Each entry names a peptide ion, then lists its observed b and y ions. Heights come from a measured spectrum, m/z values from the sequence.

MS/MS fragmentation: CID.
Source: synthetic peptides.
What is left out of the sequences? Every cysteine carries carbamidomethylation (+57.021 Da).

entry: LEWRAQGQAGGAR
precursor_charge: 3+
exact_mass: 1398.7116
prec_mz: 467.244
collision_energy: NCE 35
ms2:
  152.092: 0.01  # y3^2+
  175.119: 0.01  # y1
  216.122: 0.02  # y5^2+
  243.134: 0.21  # b2
  246.156: 0.01  # y2
  280.151: 0.01  # y6^2+
  293.161: 0.01  # b4^2+
  303.178: 0.02  # y3
  308.662: 0.01  # y7^2+
  328.679: 0.01  # b5^2+
  360.199: 0.17  # y4
  372.691: 0.01  # y8^2+
  392.709: 0.08  # b6^2+
  408.210: 0.01  # y9^2+
  421.219: 0.03  # b7^2+
  429.213: 0.06  # b3
  431.236: 0.19  # y5
  485.249: 0.09  # b8^2+
  486.260: 0.10  # y10^2+
  520.767: 0.09  # b9^2+
  559.295: 0.02  # y6
  579.300: 1.00  # y11^2+
  585.314: 0.02  # b4
  613.307: 0.02  # b12^2+
  616.316: 0.09  # y7
  643.821: 0.11  # y12^2+
  656.352: 0.02  # b5
  744.375: 0.01  # y8
  784.410: 0.02  # b6
  815.412: 0.01  # y9
  841.432: 0.02  # b7
  969.490: 0.01  # b8

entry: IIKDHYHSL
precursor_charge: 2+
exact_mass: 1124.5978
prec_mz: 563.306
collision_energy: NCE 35
ms2:
  219.134: 0.11  # y2
  227.175: 0.17  # b2
  260.132: 0.01  # y4^2+
  304.182: 0.01  # b5^2+
  355.270: 0.04  # b3
  356.193: 0.21  # y3
  386.175: 0.02  # y6^2+
  450.222: 0.95  # y7^2+
  454.243: 0.57  # b7^2+
  470.297: 0.83  # b4
  497.759: 0.98  # b8^2+
  506.764: 1.00  # y8^2+
  519.256: 0.25  # y4
  607.356: 0.23  # b5
  656.315: 0.31  # y5
  770.420: 0.23  # b6
  771.342: 0.61  # y6
  899.437: 0.94  # y7
  907.478: 0.29  # b7
  994.510: 0.01  # b8
  1012.521: 0.05  # y8

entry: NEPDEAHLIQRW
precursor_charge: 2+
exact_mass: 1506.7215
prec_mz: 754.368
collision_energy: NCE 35
ms2:
  244.093: 0.01  # b2
  341.146: 0.01  # b3
  361.198: 0.03  # y2
  397.159: 0.01  # b7^2+
  426.746: 0.01  # y6^2+
  456.173: 0.01  # b4
  462.264: 0.01  # y7^2+
  489.257: 0.08  # y3
  510.243: 0.01  # b9^2+
  526.785: 0.05  # y8^2+
  584.299: 0.01  # y9^2+
  585.215: 0.01  # b5
  602.341: 0.12  # y4
  632.825: 1.00  # y10^2+
  652.323: 0.09  # b11^2+
  656.252: 0.01  # b6
  697.347: 0.02  # y11^2+
  715.425: 0.10  # y5
  793.311: 0.03  # b7
  852.484: 0.12  # y6
  906.395: 0.05  # b8
  923.521: 0.06  # y7
  1019.479: 0.05  # b9
  1052.564: 0.04  # y8
  1147.538: 0.02  # b10
  1167.591: 0.01  # y9
  1264.643: 0.09  # y10
  1303.639: 0.01  # b11

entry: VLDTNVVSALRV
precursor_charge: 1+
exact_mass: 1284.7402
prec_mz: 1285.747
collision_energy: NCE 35
ms2:
  387.271: 0.01  # y3
  429.234: 0.01  # b4
  458.309: 0.01  # y4
  543.277: 0.01  # b5
  545.341: 0.01  # y5
  642.346: 0.02  # b6
  644.409: 0.01  # y6
  741.414: 0.01  # b7
  743.477: 0.02  # y7
  828.446: 0.01  # b8
  857.520: 0.02  # y8
  899.483: 0.01  # b9
  958.568: 1.00  # y9
  1012.567: 0.01  # b10
  1073.595: 0.05  # y10
  1168.668: 0.11  # b11
  1186.679: 0.60  # y11

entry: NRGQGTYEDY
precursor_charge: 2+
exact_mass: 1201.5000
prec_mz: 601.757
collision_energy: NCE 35
ms2:
  182.081: 0.07  # y1
  257.130: 0.01  # b5^2+
  271.151: 0.06  # b2
  297.108: 0.19  # y2
  328.173: 0.01  # b3
  389.186: 0.01  # b7^2+
  426.151: 0.05  # y3
  453.707: 0.05  # b8^2+
  456.231: 0.24  # b4
  511.220: 1.00  # b9^2+
  513.253: 0.05  # b5
  544.736: 0.02  # y9^2+
  589.214: 0.08  # y4
  614.300: 0.21  # b6
  690.262: 0.03  # y5
  747.283: 0.09  # y6
  777.364: 0.32  # b7
  875.342: 0.02  # y7
  906.406: 0.45  # b8
  932.363: 0.11  # y8
  1021.433: 0.28  # b9
  1088.464: 0.01  # y9